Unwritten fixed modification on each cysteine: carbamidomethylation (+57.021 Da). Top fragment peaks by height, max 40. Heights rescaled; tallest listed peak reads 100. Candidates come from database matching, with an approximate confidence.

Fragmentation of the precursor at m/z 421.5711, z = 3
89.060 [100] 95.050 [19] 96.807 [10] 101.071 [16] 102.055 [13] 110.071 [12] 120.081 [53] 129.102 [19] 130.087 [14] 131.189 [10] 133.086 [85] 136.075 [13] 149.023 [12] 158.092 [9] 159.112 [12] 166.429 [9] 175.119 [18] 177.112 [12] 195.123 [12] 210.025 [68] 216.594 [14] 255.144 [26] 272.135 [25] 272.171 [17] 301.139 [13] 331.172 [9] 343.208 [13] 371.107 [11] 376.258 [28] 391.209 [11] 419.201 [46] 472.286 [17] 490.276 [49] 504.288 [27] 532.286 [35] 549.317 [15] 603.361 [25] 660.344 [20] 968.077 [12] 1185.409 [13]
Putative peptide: RDFLQLFAPR
Probability: 99%
Mass error: -1.3 ppm | Share of listed intensity explained: 41% | Organism: Rattus norvegicus | Observed mass: 1261.691 Da
Fragment matches:
89.060 [100](unassigned) 95.050 [19](unassigned) 96.807 [10](unassigned) 101.071 [16](imm. Q) 102.055 [13](unassigned) 110.071 [12](unassigned) 120.081 [53](imm. F) 129.102 [19](unassigned) 130.087 [14](unassigned) 131.189 [10](unassigned) 133.086 [85](unassigned) 136.075 [13](unassigned) 149.023 [12](unassigned) 158.092 [9](y1-NH3) 159.112 [12](unassigned) 166.429 [9](unassigned) 175.119 [18](y1) 177.112 [12](unassigned) 195.123 [12](unassigned) 210.025 [68](unassigned) 216.594 [14](unassigned) 255.144 [26](y2-NH3) 272.135 [25](b2) 272.171 [17](y2) 301.139 [13](unassigned) 331.172 [9](unassigned) 343.208 [13](y3) 371.107 [11](unassigned) 376.258 [28](unassigned) 391.209 [11](a3) 419.201 [46](b3) 472.286 [17](unassigned) 490.276 [49](y4) 504.288 [27](a4) 532.286 [35](b4) 549.317 [15](unassigned) 603.361 [25](y5) 660.344 [20](b5) 968.077 [12](unassigned) 1185.409 [13](unassigned)

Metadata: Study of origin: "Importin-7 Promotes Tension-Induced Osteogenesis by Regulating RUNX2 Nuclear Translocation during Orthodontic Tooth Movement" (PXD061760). Sample from Rattus norvegicus. enzyme=trypsin. Spectra were acquired on Q Exactive. Fragments with a clear isotope pattern were recalculated as singly charged ions.